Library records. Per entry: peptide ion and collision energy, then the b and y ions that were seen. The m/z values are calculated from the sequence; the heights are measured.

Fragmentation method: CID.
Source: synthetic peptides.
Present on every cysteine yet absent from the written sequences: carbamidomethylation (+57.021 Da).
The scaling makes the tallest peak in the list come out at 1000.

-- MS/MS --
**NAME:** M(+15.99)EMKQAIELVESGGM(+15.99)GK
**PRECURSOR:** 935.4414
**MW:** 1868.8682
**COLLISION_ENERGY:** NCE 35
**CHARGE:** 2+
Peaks
408.191=333 (y(4))
465.213=111 (y(5))
552.245=444 (y(6))
664.279=333 (b(5))
681.287=1000 (y(7))
735.316=333 (b(6))
780.356=667 (y(8))
797.402=889 (y(15)(2+))
848.400=556 (b(7))
862.389=333 (b(16)(2+))
893.440=778 (y(9))
977.443=222 (b(8))
1022.482=1000 (y(10))
1090.527=333 (b(9))
1135.566=444 (y(11))
1189.596=556 (b(10))
1206.604=778 (y(12))
1318.638=444 (b(11))
1334.662=667 (y(13))
1405.670=111 (b(12))
1462.692=222 (b(13))

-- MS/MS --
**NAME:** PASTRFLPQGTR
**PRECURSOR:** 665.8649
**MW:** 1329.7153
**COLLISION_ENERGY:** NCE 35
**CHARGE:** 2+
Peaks
256.129=40 (b(3))
276.167=30 (y(2))
330.677=10 (b(6)(2+))
333.188=70 (y(3))
357.177=30 (b(4))
387.219=20 (b(7)(2+))
409.730=20 (y(7)(2+))
435.745=40 (b(8)(2+))
461.247=30 (y(4))
487.780=70 (y(8)(2+))
499.775=40 (b(9)(2+))
513.278=250 (b(5))
528.285=60 (b(10)(2+))
538.304=160 (y(9)(2+))
558.299=860 (y(5))
578.809=40 (b(11)(2+))
581.820=160 (y(10)(2+))
617.339=170 (y(11)(2+))
660.346=60 (b(6))
671.383=220 (y(6))
773.430=1000 (b(7))
818.452=730 (y(7))
870.483=50 (b(8))
974.553=10 (y(8))
998.542=260 (b(9))
1055.563=120 (b(10))
1156.611=180 (b(11))

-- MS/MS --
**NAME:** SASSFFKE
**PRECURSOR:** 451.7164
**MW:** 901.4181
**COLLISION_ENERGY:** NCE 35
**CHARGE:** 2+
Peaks
148.060=110 (y(1))
159.076=290 (b(2))
246.108=80 (b(3))
276.155=150 (y(2))
333.140=30 (b(4))
372.682=140 (y(6)(2+))
378.190=50 (b(7)(2+))
408.200=30 (y(7)(2+))
423.224=240 (y(3))
480.209=60 (b(5))
570.292=200 (y(4))
627.277=120 (b(6))
657.324=180 (y(5))
744.356=1000 (y(6))
755.372=210 (b(7))
815.393=10 (y(7))

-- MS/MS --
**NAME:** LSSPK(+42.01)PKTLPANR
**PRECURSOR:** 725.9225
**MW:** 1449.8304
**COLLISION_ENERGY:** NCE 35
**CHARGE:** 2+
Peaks
448.769=30 (y(8)(2+))
457.252=210 (y(4))
533.822=50 (y(9)(2+))
555.314=80 (b(5))
570.336=110 (y(5))
582.348=930 (y(10)(2+))
625.864=500 (y(11)(2+))
638.867=10 (b(12)(2+))
652.366=50 (b(6))
669.380=100 (y(12)(2+))
671.383=140 (y(6))
780.461=20 (b(7))
799.478=20 (y(7))
881.509=20 (b(8))
896.531=1000 (y(8))
994.593=120 (b(9))
1066.637=40 (y(9))
1162.683=10 (b(11))
1163.690=100 (y(10))
1276.726=40 (b(12))